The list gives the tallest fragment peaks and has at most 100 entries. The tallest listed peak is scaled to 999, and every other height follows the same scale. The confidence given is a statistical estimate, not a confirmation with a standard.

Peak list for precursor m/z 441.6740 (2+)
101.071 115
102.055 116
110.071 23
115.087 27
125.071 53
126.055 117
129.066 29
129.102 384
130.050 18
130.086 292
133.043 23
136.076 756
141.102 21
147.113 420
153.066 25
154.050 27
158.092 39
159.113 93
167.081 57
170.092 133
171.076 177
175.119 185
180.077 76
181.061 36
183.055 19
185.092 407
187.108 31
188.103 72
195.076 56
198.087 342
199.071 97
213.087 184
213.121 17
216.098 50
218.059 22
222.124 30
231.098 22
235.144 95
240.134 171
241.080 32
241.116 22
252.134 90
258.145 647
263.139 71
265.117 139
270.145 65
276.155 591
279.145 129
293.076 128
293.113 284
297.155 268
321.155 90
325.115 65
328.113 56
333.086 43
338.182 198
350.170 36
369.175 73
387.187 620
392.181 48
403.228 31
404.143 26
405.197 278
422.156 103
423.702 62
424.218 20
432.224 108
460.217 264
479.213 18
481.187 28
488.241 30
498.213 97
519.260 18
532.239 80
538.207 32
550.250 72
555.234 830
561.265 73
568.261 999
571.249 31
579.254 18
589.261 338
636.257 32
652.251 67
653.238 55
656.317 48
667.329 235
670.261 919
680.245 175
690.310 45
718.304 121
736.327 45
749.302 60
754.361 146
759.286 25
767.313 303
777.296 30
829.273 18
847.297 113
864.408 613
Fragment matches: 175.119 y1, 338.182 y2, 498.213 y3, 555.234 y4, 670.261 y5, 767.313 y6, 213.087 b2, 328.113 b3, 158.092 y1-17, 321.155 y2-17, 481.187 y3-17, 538.207 y4-17, 652.251 y5-18, 653.238 y5-17, 749.302 y6-18, 195.076 b2-18, 185.092 a2, 333.086 DGC(cam) internal, 133.043 Imm-C(cam), 136.076 Imm-Y
Best match: DPDGC(cam)YR (near certain)
PTMs: carbamidomethylation on C5
Cleavages seen: 6 of 6
Precursor neutral mass: 881.333 Da
Order taken from the database: none

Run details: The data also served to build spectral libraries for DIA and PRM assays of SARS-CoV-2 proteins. Proteins were cut into peptides with trypsin. The peptides were measured on Orbitrap Fusion Lumos.